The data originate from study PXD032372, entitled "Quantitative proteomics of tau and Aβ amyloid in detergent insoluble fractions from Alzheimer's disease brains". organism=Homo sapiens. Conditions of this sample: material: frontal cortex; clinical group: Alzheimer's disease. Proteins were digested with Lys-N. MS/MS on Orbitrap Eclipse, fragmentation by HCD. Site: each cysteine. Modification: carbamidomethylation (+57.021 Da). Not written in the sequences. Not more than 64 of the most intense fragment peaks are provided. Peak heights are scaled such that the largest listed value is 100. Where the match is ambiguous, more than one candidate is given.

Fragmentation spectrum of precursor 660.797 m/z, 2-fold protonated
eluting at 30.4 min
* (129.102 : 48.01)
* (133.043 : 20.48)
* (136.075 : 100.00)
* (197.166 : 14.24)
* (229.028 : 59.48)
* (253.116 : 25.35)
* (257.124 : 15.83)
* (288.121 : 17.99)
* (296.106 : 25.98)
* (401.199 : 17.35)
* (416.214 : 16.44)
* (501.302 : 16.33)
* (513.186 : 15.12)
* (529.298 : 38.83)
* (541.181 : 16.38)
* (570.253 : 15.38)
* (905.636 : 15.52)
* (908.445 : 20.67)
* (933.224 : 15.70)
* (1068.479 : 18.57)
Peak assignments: {"253.116": "y2", "908.445": "b8", "1068.479": "b9", "133.043": "imm. C(cam)", "136.075": "imm. Y"}
Possible peptides:
* KYTQSNSVCYA (60%)